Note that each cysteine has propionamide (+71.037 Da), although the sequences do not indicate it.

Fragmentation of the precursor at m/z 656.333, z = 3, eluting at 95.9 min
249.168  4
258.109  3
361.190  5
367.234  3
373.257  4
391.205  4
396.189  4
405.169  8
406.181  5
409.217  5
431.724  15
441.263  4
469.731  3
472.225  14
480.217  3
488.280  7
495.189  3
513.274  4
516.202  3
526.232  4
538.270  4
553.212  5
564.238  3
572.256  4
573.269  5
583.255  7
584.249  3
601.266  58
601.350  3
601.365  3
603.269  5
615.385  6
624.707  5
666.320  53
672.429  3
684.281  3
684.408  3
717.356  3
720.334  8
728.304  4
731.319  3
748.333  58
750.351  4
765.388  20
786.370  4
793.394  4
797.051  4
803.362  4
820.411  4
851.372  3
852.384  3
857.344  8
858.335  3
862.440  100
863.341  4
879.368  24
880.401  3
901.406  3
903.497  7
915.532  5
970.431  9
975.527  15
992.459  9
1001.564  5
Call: [+27.9949]-LAMQEFMILPVGAESFR
Estimated probability: 90%
Mods: formylation on the N-terminus
Intensity explained: 67%
Bonds covered: 9 of 16
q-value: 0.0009
Protein: Gamma-enolase (ENO2, P09104)
Position in protein: 163-179
Measured neutral mass: 1965.977 Da
Peak annotations:
249.168  4 ?
258.109  3 int(QE)
361.190  5 ?
367.234  3 int(LPVG)
373.257  4 ?
391.205  4 y3-H2O
396.189  4 ?
405.169  8 ?
406.181  5 ?
409.217  5 y3
431.724  15 y8 2+
441.263  4 ?
469.731  3 ?
472.225  14 b4
480.217  3 ?
488.280  7 ?
495.189  3 ?
513.274  4 ?
516.202  3 ?
526.232  4 ?
538.270  4 ?
553.212  5 ?
564.238  3 ?
572.256  4 ?
573.269  5 a5
583.255  7 b5-H2O
584.249  3 ?
601.266  58 b5
601.350  3 ?
601.365  3 ?
603.269  5 ?
615.385  6 ?
624.707  5 ?
666.320  53 y6
672.429  3 ?
684.281  3 ?
684.408  3 ?
717.356  3 ?
720.334  8 a6
728.304  4 ?
731.319  3 ?
748.333  58 b6
750.351  4 ?
765.388  20 y7
786.370  4 ?
793.394  4 ?
797.051  4 ?
803.362  4 ?
820.411  4 ?
851.372  3 ?
852.384  3 ?
857.344  8 ?
858.335  3 ?
862.440  100 y8
863.341  4 ?
879.368  24 b7
880.401  3 ?
901.406  3 ?
903.497  7 ?
915.532  5 ?
970.431  9 ?
975.527  15 y9
992.459  9 b8
1001.564  5 ?

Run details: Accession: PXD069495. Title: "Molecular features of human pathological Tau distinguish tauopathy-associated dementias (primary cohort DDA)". The sample comes from Homo sapiens. The sample: material: cerebral cortex; clinical group: chronic traumatic encephalopathy; extract: sarkosyl-insoluble fraction. Proteins were cut into peptides with trypsin. Source instrument: timsTOF Pro.